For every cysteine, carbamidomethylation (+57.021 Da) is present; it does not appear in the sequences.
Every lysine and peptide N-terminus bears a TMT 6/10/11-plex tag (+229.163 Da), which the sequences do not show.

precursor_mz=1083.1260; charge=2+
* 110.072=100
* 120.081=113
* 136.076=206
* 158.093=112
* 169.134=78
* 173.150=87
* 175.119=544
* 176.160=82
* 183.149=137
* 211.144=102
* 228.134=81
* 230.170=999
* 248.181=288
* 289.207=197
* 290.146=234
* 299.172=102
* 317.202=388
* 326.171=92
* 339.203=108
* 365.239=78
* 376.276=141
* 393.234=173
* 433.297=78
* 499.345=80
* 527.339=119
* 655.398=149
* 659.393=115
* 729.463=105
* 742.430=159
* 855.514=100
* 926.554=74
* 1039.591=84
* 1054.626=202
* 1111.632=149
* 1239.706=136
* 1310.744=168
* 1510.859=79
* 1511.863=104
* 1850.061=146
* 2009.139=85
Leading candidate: SPLQSIAGQPVESVLAIAR (prob. 0.99)
Formula: C93[13C]4H166N25[15N]O29; Precursor error: -2.0 ppm; Cleavages seen: 9 of 18; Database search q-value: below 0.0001; Observed mass: 2164.237 Da; Order not fixed by the main ion series: P2-L3, G8-Q9, P10-E12, S13-A18
Fragment assignments:
y1	175.119
y7	729.463
y10	1054.626
y12	1239.706
y13	1310.744
y15	1510.859
b1	317.202
b3	527.339
b4	655.398
b5	742.430
b6	855.514
b7	926.554
b9	1111.632
y1-NH3	158.093
a1	289.207
a3	499.345
int(PL-CO)	183.149
int(PL)	211.144
int(PVE)	326.171
int(PLQ)	339.203
tag ion	230.170
y15 M+1	1511.863

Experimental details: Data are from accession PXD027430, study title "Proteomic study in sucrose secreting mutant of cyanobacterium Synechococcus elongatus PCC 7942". Species of origin: Synechococcus elongatus PCC 7942 = FACHB-805. Proteomic analysis of a Synechococcus elongatus PCC 7942 strain engineered for inducible sucrose secretion, to see how sucrose export changes the proteome. Samples were TMT-labelled and pooled, so the single run holds several conditions mixed together. Recorded for this sample: strain: PCC 7942. Protease: trypsin. Acquisition was done on Q Exactive HF.